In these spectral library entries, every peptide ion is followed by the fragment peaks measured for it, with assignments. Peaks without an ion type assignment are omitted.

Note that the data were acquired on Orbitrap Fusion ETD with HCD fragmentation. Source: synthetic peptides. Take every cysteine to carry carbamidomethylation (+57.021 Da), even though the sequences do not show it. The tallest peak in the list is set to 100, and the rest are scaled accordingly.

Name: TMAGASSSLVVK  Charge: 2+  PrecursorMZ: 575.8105
mz[101.0710]=2 int. AG-CO
mz[104.0529]=3 immonium M
mz[129.0660]=2 int. AG
mz[129.1023]=3 y1-H2O+
mz[130.0858]=2 y1-NH3+
mz[147.1127]=5 y1+
mz[175.0893]=2 int. MA-CO
mz[203.0848]=2 int. MA
mz[205.1002]=76 a2+
mz[233.0950]=44 b2+
mz[246.1806]=5 y2+
mz[286.1234]=2 b3-H2O+
mz[304.1316]=8 b3+
mz[345.2482]=5 y3+
mz[361.1523]=2 b4+
mz[414.1792]=2 b5-H2O+
mz[458.3322]=2 y4+
mz[545.3701]=3 y5+
mz[566.8035]=2 prec-H2O++
mz[567.2953]=2 prec-NH3++
mz[632.3956]=8 y6+
mz[719.4284]=24 y7+
mz[790.4654]=10 y8+
mz[847.4872]=42 y9+
mz[900.5164]=2 y10-H2O+
mz[918.5242]=100 y10+
ID confidence: high

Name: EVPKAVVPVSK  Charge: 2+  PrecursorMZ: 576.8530
mz[129.1022]=11 y1-H2O+
mz[130.0862]=1 y1-NH3+
mz[147.1128]=3 y1+
mz[201.1232]=15 a2+
mz[211.1075]=2 b2-H2O+
mz[216.1340]=3 y2-H2O+
mz[226.1548]=15 int. PK
mz[229.1180]=4 b2+
mz[234.1446]=11 y2+
mz[284.1598]=1 int. PVS
mz[297.1919]=3 int. PKA
mz[396.2597]=3 int. VPKA
mz[412.2559]=1 y4-H2O+
mz[414.2708]=7 y8++
mz[430.2655]=17 y4+
mz[453.7919]=2 y9-H2O++
mz[462.7966]=100 y9++
mz[495.3285]=11 int. PKAVV
mz[507.2923]=1 b5-H2O+
mz[512.3323]=4 y10++
mz[529.3342]=5 y5+
mz[567.8472]=23 prec-H2O++
mz[592.3804]=1 int. PKAVVP
mz[624.3716]=1 b6+
mz[628.4024]=6 y6+
mz[699.4395]=25 y7+
mz[705.4312]=2 b7-H2O+
mz[723.4404]=2 b7+
mz[827.5333]=5 y8+
mz[924.5870]=16 y9+
ID confidence: high